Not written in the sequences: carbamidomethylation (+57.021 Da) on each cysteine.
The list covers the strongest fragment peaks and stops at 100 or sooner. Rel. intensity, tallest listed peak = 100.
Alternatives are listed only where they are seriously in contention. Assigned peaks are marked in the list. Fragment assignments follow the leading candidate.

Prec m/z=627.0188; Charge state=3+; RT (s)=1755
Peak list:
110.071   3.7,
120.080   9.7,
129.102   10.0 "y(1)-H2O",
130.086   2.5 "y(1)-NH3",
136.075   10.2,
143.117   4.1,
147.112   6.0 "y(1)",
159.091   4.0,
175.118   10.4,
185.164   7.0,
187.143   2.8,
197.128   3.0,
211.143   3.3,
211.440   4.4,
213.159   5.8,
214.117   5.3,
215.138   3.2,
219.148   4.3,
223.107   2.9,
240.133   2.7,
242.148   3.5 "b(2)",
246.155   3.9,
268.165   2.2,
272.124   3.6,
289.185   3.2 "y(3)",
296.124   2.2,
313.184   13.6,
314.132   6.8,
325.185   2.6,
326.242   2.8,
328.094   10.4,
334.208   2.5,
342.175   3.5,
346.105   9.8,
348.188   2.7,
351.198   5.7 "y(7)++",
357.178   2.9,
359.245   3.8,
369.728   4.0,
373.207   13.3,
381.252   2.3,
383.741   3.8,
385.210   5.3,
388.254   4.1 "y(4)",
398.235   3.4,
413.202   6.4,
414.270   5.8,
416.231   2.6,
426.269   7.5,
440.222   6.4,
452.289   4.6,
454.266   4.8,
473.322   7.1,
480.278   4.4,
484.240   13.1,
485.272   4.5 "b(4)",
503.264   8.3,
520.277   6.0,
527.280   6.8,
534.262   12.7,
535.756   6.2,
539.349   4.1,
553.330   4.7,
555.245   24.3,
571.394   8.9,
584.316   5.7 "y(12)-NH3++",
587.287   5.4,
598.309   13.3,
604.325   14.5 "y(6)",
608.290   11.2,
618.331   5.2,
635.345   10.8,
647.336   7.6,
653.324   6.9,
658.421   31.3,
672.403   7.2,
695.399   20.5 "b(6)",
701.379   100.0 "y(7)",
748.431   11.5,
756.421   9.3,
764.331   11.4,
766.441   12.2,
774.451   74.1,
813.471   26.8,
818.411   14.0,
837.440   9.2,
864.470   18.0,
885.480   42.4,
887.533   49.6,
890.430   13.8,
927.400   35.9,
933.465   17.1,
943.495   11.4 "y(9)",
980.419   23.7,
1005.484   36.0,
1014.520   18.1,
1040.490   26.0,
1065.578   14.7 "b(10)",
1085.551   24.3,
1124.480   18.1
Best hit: LQKDPLVAAELPTDVAAK
Match probability: 0.90
Other candidates: LQKDPLAVAELPTDVAAK - 0.10
PTMs: none
Error: -6.2 ppm
Order not fixed by the main ion series: L1-Q2, K3-D4, P5-L6, V7-A9, T13-D14

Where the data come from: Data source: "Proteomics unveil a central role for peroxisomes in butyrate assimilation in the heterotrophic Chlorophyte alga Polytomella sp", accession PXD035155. Sample: Polytomella sp. SAG 198.80. Conditions of this sample: strain: SAG 198.80; material: cells; medium: HAP medium with acetate (1 gC/L); time: exponential growth phase. Digestion: trypsin. The instrument was Q Exactive HF.